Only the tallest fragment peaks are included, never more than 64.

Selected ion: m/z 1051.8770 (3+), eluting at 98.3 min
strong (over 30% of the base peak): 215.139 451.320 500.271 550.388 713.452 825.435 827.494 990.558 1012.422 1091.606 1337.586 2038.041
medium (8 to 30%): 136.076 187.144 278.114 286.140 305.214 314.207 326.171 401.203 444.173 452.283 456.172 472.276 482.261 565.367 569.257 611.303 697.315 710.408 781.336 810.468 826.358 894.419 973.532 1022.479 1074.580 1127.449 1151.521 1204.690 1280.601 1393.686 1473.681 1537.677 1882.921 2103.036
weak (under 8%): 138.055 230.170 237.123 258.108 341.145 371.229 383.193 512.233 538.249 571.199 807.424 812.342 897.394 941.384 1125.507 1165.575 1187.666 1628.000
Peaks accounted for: 451.320 [y1+], 550.388 [y2+], 827.494 [y4+], 713.452 [y3+], 1091.606 [y6+], 990.558 [y5+], 825.435 [b8+], 215.139 [b2+], 500.271 [b5+], 326.171 [int PLD], 1204.690 [y7+], 187.144 [a2+], 1393.686 [b13+], 456.172 [int DPDQ], 1280.601 [b12+], 136.076 [Imm-Y], 697.315 [int PDQDLQ], 710.408 [b7+], 482.261 [b5-H2O+], 472.276 [a5+], 286.140 [int VGE], 278.114 [int YN], 314.207 [b3+], 1074.580 [y6-NH3+], 810.468 [y4-NH3+], 569.257 [int PDQDL], 444.173 [int QEAD], 305.214 [intact tag], 973.532 [y5-NH3+], 383.193 [int VGEP], 1187.666 [y7-NH3+], 1165.575 [b11+], 538.249 [int PLDPD], 341.145 [int PDQ], 258.108 [int QE], 371.229 [b4+], 807.424 [b8-H2O+]
Leading candidate: TLVGEPLDPDQDLQEADILTYNYVK(+304.21) (firm, 99%)
Modifications: a TMTpro tag on K25
Chemical formula: C135[13C]7H222N30[15N]2O48
Monoisotopic mass: 3152.6090 Da
Matched intensity: 67%
Backbone bonds with an ion: 16 of 24
Precursor neutral mass: 3152.609 Da
Order taken from the database: T1-L2, P6-L7, P9-Q11, Q14-I18

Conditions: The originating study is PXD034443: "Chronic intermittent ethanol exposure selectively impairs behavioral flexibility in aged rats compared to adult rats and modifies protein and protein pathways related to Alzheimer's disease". The material is from Rattus norvegicus. Enzyme used for proteolysis: trypsin. The mass spectrometer used for acquisition was Q Exactive HF.